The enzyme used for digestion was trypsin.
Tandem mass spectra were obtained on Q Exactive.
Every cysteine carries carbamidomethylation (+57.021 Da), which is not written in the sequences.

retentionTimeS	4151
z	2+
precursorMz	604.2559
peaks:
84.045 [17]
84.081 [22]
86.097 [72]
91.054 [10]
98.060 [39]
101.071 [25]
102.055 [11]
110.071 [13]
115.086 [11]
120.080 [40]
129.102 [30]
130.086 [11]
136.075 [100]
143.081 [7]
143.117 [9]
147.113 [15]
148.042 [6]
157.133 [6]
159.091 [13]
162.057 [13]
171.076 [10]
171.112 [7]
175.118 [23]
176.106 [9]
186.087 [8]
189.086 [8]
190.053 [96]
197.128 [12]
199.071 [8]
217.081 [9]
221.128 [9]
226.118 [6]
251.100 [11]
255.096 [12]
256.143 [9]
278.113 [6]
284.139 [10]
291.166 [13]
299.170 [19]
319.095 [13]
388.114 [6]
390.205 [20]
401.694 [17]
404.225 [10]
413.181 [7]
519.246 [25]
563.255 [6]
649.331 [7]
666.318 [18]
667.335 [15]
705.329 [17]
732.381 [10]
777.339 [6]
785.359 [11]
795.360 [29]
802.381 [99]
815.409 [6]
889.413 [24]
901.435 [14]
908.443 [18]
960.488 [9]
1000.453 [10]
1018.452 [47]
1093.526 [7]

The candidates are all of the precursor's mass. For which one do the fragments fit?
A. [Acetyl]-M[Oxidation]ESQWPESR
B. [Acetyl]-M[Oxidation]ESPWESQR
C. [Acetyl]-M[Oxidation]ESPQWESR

Option B: [Acetyl]-M[Oxidation]ESPWESQR.

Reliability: very strong, 99%
Peaks accounted for: y6+ 802.381 | b1+ 190.053 | y8+ 1018.452 | y4+ 519.246 | imm Q 101.071 | y7+ 889.413 | y1+ 175.118 | y3+ 390.205 | y5+ 705.329 | imm E-H2O 84.045 | y6++ 401.694 | a1+ 162.057 | imm W 159.091 | b2+ 319.095 | b2-CH4SO+ 255.096 | imm E 102.055 | y6-NH3+ 785.359 | y8-H2O+ 1000.453 | int PWE 413.181 | b3-H2O+ 388.114